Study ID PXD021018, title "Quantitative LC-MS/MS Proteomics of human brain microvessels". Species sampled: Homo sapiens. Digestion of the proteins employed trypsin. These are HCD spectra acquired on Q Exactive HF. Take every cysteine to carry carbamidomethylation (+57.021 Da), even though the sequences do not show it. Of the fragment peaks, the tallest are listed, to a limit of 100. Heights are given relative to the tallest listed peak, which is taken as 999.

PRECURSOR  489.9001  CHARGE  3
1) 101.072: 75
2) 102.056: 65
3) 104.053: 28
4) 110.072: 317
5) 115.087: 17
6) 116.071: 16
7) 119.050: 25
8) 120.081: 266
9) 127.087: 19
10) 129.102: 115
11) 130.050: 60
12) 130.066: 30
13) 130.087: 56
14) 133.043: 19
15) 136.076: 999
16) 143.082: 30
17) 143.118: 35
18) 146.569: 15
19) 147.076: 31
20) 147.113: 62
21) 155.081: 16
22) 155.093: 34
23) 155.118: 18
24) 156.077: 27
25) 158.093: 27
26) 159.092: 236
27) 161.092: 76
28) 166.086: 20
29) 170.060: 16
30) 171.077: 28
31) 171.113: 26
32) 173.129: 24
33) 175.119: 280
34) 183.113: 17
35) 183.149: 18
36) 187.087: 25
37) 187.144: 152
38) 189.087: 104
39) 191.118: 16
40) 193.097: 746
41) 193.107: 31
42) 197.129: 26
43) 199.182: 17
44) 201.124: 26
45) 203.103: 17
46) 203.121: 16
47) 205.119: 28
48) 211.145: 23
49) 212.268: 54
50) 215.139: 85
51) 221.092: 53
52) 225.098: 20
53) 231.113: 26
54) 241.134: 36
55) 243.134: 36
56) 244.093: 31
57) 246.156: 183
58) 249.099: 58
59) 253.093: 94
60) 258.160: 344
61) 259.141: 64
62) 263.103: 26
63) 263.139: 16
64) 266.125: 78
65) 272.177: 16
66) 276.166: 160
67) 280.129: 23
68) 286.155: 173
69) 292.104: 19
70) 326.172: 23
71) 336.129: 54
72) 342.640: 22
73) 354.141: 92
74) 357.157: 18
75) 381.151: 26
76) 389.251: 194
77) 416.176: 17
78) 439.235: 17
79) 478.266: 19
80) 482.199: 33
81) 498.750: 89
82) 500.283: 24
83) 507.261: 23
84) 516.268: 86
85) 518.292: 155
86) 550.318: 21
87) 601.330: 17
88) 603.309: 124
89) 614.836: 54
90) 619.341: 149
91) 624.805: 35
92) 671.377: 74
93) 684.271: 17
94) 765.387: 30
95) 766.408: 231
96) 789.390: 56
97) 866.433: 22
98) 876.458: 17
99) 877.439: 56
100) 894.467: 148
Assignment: GYTDHQFTELTR 0.99
Modifications: none
Molecular formula: C64H94N18O22
Explained intensity: 62%
Bonds covered: 9 of 11
Source protein: Citrate synthase, mitochondrial (CS, O75390)
Cleavage: one end was not made by the enzyme
Residues whose order the peaks leave open: G1-Y2, T3-D4
Ions assigned: {"imm. Q": 101.072, "imm. E": 102.056, "imm. H": 110.072, "imm. F": 120.081, "imm. Y": 136.076, "y1-NH3": 158.093, "y1": 175.119, "internal LT-CO": 187.144, "a2": 193.097, "internal LT-H2O": 197.129, "internal LT": 215.139, "b2": 221.092, "internal DH-CO": 225.098, "internal EL": 243.134, "internal DH": 253.093, "y2-NH3": 259.141, "internal HQ": 266.125, "y2": 276.166, "internal TDH-H2O": 336.129, "b6-H2O²⁺": 342.640, "internal TDH": 354.141, "internal DHQ": 381.151, "y3": 389.251, "b7-H2O²⁺": 416.176, "internal TDHQ": 482.199, "y4-H2O": 500.283, "y8-H2O²⁺": 507.261, "y8²⁺": 516.268, "y4": 518.292, "y5-H2O": 601.330, "y5": 619.341, "b6-H2O": 684.271, "y6": 766.408, "y7-H2O": 876.458, "y7-NH3": 877.439, "y7": 894.467}